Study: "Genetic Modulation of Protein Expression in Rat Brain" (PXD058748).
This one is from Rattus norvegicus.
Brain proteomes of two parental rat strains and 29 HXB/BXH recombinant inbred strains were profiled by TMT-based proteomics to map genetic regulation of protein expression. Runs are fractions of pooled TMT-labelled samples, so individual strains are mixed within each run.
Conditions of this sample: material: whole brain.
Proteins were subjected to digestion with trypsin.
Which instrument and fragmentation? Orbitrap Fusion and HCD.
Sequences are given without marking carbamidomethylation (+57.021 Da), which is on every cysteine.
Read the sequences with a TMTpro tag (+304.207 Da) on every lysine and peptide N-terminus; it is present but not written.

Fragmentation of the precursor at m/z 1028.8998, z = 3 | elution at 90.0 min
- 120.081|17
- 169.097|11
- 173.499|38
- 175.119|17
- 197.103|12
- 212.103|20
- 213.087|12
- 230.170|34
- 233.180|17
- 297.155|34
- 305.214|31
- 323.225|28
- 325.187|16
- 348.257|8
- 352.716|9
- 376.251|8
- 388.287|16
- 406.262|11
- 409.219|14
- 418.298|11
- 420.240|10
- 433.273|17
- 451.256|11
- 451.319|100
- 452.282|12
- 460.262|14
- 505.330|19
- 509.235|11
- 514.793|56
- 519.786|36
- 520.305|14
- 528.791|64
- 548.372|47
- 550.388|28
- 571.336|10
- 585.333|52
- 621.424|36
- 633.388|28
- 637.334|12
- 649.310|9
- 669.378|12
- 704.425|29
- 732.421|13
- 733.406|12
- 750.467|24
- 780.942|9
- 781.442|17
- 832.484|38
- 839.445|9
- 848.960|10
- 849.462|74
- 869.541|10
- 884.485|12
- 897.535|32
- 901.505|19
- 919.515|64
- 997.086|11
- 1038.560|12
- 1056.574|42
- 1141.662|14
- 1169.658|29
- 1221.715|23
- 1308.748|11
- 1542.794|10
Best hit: QSLAQSHLPAQPDVSPNIFEAVK (confident, 99%)
Modified residues: only the fixed ones
Calculated mass: 3083.6901 Da
Mass error: -4.1 ppm
Bond coverage: 18 of 22
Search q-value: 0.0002
From protein: Citron rho-interacting kinase (Cit, E9PSL7)
Precursor neutral mass: 3083.678 Da
Residues whose order the peaks leave open: P9-A10, P12-D13, P16-I18
Explained peaks: 451.32 y1+, 528.79 b7++, 919.52 b6+, 585.33 b8++, 1056.57 b7+, 832.48 b5+, 519.79 b7-H2O++, 621.42 y3+, 297.16 internal PAQ, 897.54 y5+, 305.21 whole tag, 704.43 b4+, 1169.66 b8+, 550.39 y2+, 633.39 b3+, 750.47 y4+, 1221.72 y8+, 212.10 internal PN, 901.51 b6-H2O+, 120.08 F immonium, 433.27 b1+, 325.19 internal PNI, 1141.66 a8+, 520.31 b2+, 733.41 b11++, 1038.56 b7-H2O+, 669.38 b10++, 213.09 internal PD, 1308.75 y9+, 509.24 internal PAQPD, 169.10 internal PA, 839.45 b13++